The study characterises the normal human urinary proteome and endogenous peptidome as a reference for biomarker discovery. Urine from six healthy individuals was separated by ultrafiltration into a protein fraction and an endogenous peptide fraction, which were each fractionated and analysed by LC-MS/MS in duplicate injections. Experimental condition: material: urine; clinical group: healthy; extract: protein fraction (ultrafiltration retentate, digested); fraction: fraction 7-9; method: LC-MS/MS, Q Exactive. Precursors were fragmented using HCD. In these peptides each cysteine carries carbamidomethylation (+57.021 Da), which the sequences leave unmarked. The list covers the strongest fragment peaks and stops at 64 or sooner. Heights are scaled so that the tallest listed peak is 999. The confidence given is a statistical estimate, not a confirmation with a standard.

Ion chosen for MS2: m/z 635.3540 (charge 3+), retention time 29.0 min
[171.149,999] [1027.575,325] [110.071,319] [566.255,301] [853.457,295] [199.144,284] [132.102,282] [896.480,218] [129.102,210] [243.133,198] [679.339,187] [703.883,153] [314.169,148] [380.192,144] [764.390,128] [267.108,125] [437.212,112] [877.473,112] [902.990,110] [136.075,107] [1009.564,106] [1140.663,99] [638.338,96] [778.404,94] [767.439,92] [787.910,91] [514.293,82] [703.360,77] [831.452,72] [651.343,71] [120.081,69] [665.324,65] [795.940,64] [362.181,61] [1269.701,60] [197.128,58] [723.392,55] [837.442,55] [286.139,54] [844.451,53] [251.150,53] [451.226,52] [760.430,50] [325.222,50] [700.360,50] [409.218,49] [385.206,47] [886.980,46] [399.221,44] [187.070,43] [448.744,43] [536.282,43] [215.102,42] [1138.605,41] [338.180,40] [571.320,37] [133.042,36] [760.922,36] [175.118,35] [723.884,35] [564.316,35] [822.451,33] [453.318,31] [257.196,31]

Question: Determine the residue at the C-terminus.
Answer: Residue: leucine or isoleucine (L/I).

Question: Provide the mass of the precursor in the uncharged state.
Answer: It is 1903.040 Da, since (m/z − 1.00728) × 3 gives that value.

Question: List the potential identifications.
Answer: VVDALHEIPVKKGEGAEL (high, 99%)

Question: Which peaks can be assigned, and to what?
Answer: 110.071 imm(H); 132.102 y1; 171.149 a2; 187.070 internal DA; 197.128 internal PV; 199.144 b2; 215.102 internal VD; 243.133 y2-H2O; 251.150 internal LH; 257.196 internal KK; 267.108 internal HE; 286.139 internal VDA; 314.169 b3; 325.222 internal PVK; 362.181 internal LHE-H2O; 380.192 internal LHE; 385.206 b4; 399.221 internal VDAL; 437.212 internal DALH; 451.226 internal ALHE; 453.318 internal PVKK; 514.293 y10++; 703.360 y7; 703.883 y13++; 760.430 y14++; 764.390 b7; 795.940 y15++; 822.451 b16++; 831.452 y8; 844.451 y16-H2O++; 853.457 y16++; 877.473 b8; 886.980 b17++; 902.990 y17++; 1009.564 y10-H2O; 1027.575 y10; 1140.663 y11; 1269.701 y12